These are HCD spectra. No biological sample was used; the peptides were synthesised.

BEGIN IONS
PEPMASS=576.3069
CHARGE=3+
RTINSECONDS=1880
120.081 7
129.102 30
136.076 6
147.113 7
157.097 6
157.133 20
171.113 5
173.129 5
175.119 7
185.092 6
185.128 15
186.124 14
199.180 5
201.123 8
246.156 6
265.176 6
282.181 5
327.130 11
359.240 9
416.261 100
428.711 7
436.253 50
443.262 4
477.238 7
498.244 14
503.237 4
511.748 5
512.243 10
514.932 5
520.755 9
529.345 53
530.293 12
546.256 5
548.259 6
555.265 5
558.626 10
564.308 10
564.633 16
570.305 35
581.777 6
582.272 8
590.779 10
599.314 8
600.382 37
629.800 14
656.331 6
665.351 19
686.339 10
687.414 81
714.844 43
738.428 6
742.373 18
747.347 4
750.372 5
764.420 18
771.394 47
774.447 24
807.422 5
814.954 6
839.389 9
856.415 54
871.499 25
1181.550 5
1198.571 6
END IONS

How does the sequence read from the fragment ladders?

The precursor appears at m/z 576.3069 with charge 3+; its neutral mass is 1725.899 Da.

y ladder as read from the C-terminus, with water plus a proton (19.018) as the base:
y1 175.119: +156.101 = R
y2 246.156: +71.037 = A
y3 359.240: +113.084 = L/I
y4 416.261: +57.021 = G
y5 529.345: +113.084 = L/I
y6 600.382: +71.037 = A
y7 687.414: +87.032 = S
y8 774.447: +87.033 = S
y9 871.499: +97.052 = P
Subtracting the last y ion from MH+: 855.41 = an unresolved gap

b ladder (N-terminus first), start = proton (1.007):
b2 186.124: +185.117 = tentatively G + K, order unknown
b ion 443.262: +257.138 = tentatively E + K, or R + T, order unknown
b ion 530.293: +87.031 = S
b ion 742.373: +212.080 = tentatively D + P, order unknown
b ion 856.415: +114.042 = N
b ion 1198.571: +342.156 = an unresolved gap

Partial sequence: [185.117][257.138]S[212.080]NPSSALGLAR. Read L as L or I.

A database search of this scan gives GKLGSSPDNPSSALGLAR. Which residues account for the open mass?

GK weighs 185.116, for the gap of 185.117.
LGS weighs 257.138, for the gap of 257.138.
PD weighs 212.080, for the gap of 212.080.
The whole peptide comes to 1725.901 Da, against 1725.899 measured.

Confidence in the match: 99%
Fragment annotation: 157.097 int SP-CO, 157.133 int AL-CO, 171.113 int LG, 175.119 y1, 185.092 int SP, 185.128 int AL, 186.124 b2, 246.156 y2, 265.176 y5++, 282.181 b3-NH3, 327.130 int PDN, 359.240 y3, 416.261 y4, 428.711 b9++, 436.253 y9++, 443.262 b5, 477.238 b10++, 511.748 b11-H2O++, 512.243 b11-NH3++, 520.755 b11++, 529.345 y5, 530.293 b6, 555.265 b12-H2O++, 570.305 prec-H2O+++, 590.779 b13-H2O++, 599.314 y12++, 600.382 y6, 656.331 b14++, 687.414 y7, 742.373 b8, 771.394 y16++, 774.447 y8, 839.389 b9-NH3, 856.415 b9, 871.499 y9, 1181.550 b13-NH3, 1198.571 b13